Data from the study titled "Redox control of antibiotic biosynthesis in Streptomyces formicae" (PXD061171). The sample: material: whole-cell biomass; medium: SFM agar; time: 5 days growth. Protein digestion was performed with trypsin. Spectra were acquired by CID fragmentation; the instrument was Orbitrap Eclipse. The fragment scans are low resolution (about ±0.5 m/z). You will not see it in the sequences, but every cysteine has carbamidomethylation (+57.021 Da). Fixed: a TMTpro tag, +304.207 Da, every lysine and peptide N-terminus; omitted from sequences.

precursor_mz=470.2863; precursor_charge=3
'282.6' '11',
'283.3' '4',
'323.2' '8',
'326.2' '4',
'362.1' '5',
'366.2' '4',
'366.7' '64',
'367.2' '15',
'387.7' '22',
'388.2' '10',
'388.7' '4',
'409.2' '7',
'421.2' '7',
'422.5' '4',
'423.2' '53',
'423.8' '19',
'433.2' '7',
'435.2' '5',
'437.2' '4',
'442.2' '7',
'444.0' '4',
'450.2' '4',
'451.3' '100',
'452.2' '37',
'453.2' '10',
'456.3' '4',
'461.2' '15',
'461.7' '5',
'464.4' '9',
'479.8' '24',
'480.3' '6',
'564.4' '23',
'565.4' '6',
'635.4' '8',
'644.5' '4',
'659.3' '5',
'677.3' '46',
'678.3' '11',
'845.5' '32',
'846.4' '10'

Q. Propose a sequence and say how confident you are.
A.
  WDAPAIK (99%)

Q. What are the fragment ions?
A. 451.3 y1; 564.4 y2; 282.6 y2^2; 635.4 y3; 366.7 y4^2; 677.3 b3; 387.7 b4^2; 845.5 b5; 423.2 b5^2; 479.8 b6^2; 659.3 b3-18; 464.4 parent-18^3; 452.2 y1 isotope; 565.4 y2 isotope; 678.3 b3 isotope; 846.4 b5 isotope

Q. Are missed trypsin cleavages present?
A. Zero.

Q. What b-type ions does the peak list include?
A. b3, b4, b5 and b6.

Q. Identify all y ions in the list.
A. y1, y2, y3 and y4.